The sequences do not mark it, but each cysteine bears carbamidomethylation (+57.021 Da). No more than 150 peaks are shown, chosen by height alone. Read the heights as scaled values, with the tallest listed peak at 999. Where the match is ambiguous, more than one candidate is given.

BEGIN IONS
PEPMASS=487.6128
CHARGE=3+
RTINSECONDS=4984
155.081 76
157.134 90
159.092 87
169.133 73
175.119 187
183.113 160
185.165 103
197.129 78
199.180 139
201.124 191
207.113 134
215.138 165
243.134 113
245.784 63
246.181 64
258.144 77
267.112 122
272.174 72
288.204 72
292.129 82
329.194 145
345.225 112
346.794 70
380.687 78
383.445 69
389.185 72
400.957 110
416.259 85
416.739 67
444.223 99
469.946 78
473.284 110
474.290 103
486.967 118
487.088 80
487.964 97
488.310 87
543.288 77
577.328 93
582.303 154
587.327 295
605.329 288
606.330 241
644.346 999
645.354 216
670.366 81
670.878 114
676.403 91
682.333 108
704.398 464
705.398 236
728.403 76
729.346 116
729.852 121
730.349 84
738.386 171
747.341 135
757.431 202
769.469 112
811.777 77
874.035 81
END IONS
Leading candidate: KYDVVVIGGGGAGLR - 99%
Monoisotopic mass: 1459.8147 Da
Share of listed intensity explained: 41%
Bonds covered: 9 of 14
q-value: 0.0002
Source protein: Succinate dehydrogenase flavoprotein subunit (frdA, O66855)
Measured neutral mass: 1459.817 Da
Residues the ladder does not order: K1-V5
Explained peaks:
mz,ion
175.12,y1
288.20,y2
345.23,y3
389.19,b3-H2O
416.26,y4
473.28,y5
587.33,y7
605.33,b5
644.35,y8
645.35,y8 isotope
676.40,a6
704.40,b6
705.40,b6 isotope
757.43,y9

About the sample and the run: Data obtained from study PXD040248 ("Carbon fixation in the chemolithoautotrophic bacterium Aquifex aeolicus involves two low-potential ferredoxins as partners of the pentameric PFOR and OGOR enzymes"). The sample comes from Aquifex aeolicus. Experimental condition: strain: VF5; material: cells; medium: SME mineral medium with H2/CO2 and thiosulfate; time: late exponential phase; extract: soluble fraction. The digestion used trypsin. Fragmentation by HCD; spectra measured on Q Exactive.